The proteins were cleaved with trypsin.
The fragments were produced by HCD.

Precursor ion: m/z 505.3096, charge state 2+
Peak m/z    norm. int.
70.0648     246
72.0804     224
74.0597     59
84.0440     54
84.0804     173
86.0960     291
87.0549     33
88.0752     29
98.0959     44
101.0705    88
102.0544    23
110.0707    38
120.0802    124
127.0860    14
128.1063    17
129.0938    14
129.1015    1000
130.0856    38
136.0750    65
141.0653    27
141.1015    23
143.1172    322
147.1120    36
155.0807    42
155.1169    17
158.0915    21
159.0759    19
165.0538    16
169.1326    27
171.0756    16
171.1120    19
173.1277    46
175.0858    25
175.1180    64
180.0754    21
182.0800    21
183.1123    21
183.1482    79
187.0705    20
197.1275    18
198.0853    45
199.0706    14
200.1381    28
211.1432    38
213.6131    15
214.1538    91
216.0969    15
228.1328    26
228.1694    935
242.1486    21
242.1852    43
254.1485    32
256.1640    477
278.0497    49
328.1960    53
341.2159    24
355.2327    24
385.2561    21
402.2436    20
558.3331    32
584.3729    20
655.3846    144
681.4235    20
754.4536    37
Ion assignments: [(175.1180, "y1+ +R"), (402.2436, "y4+ +VGA"), (558.3331, "y6+ +GV"), (655.3846, "y7+ +P"), (328.1960, "y7++"), (754.4536, "y8+ +V"), (256.1640, "b2+ +(+57.02)-VV"), (355.2327, "b3+ +V"), (158.0915, "y1-NH3+"), (129.1015, "a1+"), (228.1694, "a2+"), (127.0860, "internal-PG-CO"), (155.0807, "internal-PG"), (169.1326, "internal-VP-CO"), (197.1275, "internal-VP"), (228.1328, "internal-VGA"), (254.1485, "internal-VPG"), (70.0648, "immonium P"), (72.0804, "immonium V")]
Peptide matches:
1. (+57.02)-VVVPGVVGAR [45%]
2. something else [55%]